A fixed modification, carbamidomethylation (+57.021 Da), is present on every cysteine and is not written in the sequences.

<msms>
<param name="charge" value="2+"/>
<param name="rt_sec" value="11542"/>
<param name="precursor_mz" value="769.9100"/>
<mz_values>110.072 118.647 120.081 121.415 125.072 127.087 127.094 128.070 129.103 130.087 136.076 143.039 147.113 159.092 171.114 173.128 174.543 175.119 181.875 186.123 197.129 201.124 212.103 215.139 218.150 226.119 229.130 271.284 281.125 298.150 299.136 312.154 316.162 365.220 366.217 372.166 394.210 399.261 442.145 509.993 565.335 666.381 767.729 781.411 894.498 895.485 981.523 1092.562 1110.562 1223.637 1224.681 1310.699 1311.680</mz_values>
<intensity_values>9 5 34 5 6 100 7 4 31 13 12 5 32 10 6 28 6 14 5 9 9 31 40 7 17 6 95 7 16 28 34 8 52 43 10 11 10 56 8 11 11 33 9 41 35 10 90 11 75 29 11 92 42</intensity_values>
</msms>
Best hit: (carb)-GKSLESLDTSLFAK
P(correct): 0.99
Modifications: carbamylation on the N-terminus
Formula: C67H111N17O24
Precursor mass error: +4.3 ppm
From protein: Splicing factor 3A subunit 3 (SF3A3, Q12874)
Taxon: Homo sapiens
Residues the ladder does not order: G1-K2, S10-L11
Peak identities:
- F immonium, 120.08
- y1-H2O, 129.10
- y1-NH3, 130.09
- y1, 147.11
- y2-NH3, 201.12
- b2-NH3, 212.10
- y2, 218.15
- b2, 229.13
- b3-H2O, 298.15
- b3-NH3, 299.14
- b3, 316.16
- y3, 365.22
- y5, 565.34
- y6, 666.38
- y7, 781.41
- y8, 894.50
- y9, 981.52
- y10-H2O, 1092.56
- y10, 1110.56
- y11, 1223.64
- y12, 1310.70

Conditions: The sample is from Homo sapiens. Experimental condition: strain: HEK293T; material: cells; method: Q Exactive, data-dependent MS/MS. Cleaved with trypsin. Fragmentation mode: HCD.